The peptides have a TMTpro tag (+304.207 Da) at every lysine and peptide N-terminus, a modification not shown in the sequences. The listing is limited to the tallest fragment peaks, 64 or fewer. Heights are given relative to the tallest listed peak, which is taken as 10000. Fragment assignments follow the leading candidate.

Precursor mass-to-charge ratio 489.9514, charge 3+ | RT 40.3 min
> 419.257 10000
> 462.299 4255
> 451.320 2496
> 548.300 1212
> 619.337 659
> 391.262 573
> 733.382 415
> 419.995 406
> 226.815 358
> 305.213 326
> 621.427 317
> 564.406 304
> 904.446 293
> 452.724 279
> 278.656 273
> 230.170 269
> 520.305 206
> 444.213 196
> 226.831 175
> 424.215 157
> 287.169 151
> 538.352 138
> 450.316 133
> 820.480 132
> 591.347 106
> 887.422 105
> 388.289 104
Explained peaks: 305.213 whole tag, 391.262 a1, 419.257 b1, 451.320 y1, 520.305 a2, 548.300 b2, 564.406 y2, 591.347 a3, 619.337 b3, 621.427 y3, 733.382 b4, 887.422 b6-NH3, 904.446 b6
Best hit: NEANNGLK [almost certain]
PTMs: only the fixed ones | Chemical formula: C50[13C]14H108N14[15N]4O20 | Mass error: -1.0 ppm | Cleavages seen: 7 of 7

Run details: Protein digestion was performed with trypsin. Analysis was carried out on Orbitrap Fusion Lumos.